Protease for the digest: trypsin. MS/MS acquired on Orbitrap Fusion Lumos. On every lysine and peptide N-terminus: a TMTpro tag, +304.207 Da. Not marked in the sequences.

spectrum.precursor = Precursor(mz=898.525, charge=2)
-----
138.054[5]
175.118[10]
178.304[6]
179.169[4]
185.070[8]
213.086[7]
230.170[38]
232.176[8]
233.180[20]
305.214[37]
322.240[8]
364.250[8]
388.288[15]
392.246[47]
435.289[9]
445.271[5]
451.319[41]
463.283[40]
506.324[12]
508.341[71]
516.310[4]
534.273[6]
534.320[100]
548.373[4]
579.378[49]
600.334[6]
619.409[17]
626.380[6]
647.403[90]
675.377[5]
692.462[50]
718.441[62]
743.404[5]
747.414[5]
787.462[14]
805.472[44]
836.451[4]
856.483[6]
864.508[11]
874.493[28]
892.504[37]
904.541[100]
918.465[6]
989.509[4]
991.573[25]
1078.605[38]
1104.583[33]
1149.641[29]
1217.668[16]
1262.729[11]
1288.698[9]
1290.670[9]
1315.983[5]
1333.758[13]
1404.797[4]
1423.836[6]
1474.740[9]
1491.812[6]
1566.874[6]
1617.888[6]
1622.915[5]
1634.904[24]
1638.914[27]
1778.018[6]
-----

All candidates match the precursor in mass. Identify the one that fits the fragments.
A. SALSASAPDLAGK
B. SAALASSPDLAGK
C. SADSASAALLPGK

Selected: B, SAALASSPDLAGK.

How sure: 0.99
Peak identities: 213.09 is int PD | 305.21 is cleaved tag | 364.25 is a1+ | 392.25 is b1+ | 435.29 is a2+ | 445.27 is b2-H2O+ | 451.32 is y1+ | 463.28 is b2+ | 506.32 is a3+ | 508.34 is y2+ | 516.31 is b3-H2O+ | 534.32 is b3+ | 579.38 is y3+ | 619.41 is a4+ | 647.40 is b4+ | 692.46 is y4+ | 718.44 is b5+ | 787.46 is b6-H2O+ | 805.47 is b6+ | 864.51 is a7+ | 874.49 is b7-H2O+ | 892.50 is b7+ | 904.54 is y6+ | 991.57 is y7+ | 1078.61 is y8+ | 1104.58 is b9+ | 1149.64 is y9+ | 1217.67 is b10+ | 1262.73 is y10+ | 1288.70 is b11+ | 1333.76 is y11+ | 1404.80 is y12+